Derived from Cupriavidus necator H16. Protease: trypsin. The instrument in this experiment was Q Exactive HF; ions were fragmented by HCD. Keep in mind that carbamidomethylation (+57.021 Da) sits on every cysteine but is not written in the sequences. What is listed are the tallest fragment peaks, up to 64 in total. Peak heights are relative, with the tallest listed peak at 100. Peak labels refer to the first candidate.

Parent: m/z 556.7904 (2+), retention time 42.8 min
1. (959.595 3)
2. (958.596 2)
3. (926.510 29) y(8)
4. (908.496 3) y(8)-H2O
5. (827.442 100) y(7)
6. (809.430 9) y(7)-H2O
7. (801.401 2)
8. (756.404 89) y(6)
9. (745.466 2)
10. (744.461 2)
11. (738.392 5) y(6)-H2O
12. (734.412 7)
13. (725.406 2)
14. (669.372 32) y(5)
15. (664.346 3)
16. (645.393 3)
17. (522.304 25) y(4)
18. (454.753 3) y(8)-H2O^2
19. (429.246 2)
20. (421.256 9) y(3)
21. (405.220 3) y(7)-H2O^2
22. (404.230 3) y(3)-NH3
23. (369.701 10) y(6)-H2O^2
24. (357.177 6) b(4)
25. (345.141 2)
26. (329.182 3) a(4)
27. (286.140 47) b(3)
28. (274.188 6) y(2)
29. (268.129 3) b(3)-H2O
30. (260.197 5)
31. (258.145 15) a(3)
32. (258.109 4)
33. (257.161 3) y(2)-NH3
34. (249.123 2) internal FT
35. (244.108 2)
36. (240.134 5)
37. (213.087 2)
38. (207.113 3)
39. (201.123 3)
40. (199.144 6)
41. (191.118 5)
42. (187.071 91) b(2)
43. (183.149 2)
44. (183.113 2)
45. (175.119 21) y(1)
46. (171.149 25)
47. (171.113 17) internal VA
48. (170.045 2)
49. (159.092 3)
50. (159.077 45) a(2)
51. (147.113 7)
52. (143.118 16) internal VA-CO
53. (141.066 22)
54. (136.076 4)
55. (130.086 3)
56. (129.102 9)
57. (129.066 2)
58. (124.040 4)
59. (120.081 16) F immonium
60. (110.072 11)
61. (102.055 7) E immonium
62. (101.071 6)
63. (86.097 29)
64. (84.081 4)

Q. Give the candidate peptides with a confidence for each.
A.
#1 GEVASFTFVR: secure